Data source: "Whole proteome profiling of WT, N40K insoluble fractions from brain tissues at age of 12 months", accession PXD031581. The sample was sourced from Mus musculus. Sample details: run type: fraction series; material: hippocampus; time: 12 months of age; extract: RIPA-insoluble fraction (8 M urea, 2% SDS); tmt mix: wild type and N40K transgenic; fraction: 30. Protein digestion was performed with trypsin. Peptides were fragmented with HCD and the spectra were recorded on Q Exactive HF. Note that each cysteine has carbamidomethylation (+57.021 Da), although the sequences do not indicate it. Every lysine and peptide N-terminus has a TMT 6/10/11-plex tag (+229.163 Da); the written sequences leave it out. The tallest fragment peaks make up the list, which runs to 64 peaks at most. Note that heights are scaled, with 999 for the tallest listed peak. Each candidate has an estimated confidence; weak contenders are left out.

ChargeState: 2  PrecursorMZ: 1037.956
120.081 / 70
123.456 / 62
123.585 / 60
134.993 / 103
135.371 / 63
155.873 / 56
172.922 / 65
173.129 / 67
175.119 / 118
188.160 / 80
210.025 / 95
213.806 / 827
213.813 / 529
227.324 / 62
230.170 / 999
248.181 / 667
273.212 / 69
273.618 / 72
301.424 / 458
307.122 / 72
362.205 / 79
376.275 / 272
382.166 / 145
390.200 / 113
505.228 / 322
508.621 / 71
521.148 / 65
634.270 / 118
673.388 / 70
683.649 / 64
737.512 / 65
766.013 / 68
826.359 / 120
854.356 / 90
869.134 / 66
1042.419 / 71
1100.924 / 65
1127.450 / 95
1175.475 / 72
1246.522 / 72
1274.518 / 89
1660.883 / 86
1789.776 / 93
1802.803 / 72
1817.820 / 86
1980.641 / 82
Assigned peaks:
- y1, 376.275
- b1, 390.200
- b2, 505.228
- b3, 634.270
- b5, 854.356
- b8, 1127.450
- b9, 1274.518
- a1, 362.205
- a5, 826.359
- a9, 1246.522
- imm. F, 120.081
- tag ion, 230.170
Possible peptides:
1. CDEGYESGFMM(ox)M(ox)K | 35%
2. CDEGYESGFM(ox)M(ox)MK | 35%
3. CDEGYESGFM(ox)MM(ox)K | 30%
The site of the modification is ambiguous.
Protein match: Fibrillin-1 (Fbn1, Q61554)
Species: Mus musculus